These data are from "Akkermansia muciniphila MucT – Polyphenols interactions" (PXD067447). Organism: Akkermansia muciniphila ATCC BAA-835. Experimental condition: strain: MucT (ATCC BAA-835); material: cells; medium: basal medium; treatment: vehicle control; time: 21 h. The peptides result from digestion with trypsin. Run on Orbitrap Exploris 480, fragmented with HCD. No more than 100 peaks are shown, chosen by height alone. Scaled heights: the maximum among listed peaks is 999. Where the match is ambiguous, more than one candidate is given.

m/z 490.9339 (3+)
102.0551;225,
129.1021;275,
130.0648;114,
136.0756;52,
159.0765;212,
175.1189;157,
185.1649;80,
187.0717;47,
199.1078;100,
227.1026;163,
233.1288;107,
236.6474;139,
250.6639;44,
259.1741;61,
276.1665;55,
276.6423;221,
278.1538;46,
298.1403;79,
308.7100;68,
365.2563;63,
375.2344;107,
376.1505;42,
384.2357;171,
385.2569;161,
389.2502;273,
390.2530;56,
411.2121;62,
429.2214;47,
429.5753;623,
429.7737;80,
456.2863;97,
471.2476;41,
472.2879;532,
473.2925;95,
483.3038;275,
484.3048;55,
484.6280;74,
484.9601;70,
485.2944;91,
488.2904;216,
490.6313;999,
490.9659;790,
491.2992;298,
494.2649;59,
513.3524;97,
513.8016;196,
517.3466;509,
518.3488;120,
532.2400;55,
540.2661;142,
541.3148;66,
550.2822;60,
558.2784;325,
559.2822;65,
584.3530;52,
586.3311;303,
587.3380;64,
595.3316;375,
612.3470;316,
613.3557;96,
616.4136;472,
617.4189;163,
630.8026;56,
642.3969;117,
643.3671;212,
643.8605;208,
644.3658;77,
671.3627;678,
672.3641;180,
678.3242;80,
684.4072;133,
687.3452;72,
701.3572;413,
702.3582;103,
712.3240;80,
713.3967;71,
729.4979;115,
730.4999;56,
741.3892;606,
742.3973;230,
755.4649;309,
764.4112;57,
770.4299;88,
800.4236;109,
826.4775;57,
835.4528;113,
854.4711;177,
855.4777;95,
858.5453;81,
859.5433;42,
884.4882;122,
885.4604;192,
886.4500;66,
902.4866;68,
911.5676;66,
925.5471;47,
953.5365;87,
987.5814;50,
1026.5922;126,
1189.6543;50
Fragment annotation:
y1+ +R 175.1189
y3+ +SL 375.2344
y4+ +P 472.2879
y4++ 236.6474
y5+ +N 586.3311
y6+ +D 701.3572
y7+ +V 800.4236
b3+ +RQW 471.2476
b4+ +S 558.2784
b5+ +L 671.3627
b6+ +V 770.4299
b7+ +D 885.4604
b4-H2O+ 540.2661
a5+ 643.3671
y4+ M+1 473.2925
b4+ M+1 559.2822
y5+ M+1 587.3380
a5+ M+1 644.3658
b5+ M+1 672.3641
y6+ M+1 702.3582
Proposed peptide: RQWSLVDNPSLR, probability 0.99
Mods: none; Elemental formula: C64H103N21O19; Calculated mass: 1469.7739 Da; Intensity explained: 24%; Backbone bonds with an ion: 8 of 11; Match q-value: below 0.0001; Source protein: 1,4-alpha-glucan branching enzyme (Amuc_1751, B2UML3); Measured neutral mass: 1469.780 Da; Stretches of unproven order: R1-W3, S10-L11
Probable co-eluting peptide: RGVAVEEIVKLTR/3 at m/z 490.63, with y2+ 276.1665, b4+ 384.2357, y3+ 389.2502, b5+ 483.3038, y4+ 517.3466, b6+ 612.3470, y5+ 616.4136, y6+ 729.4979, b7+ 741.3892, b8+ 854.4711, y7+ 858.5453, b9+ 953.5365, y8+ 987.5814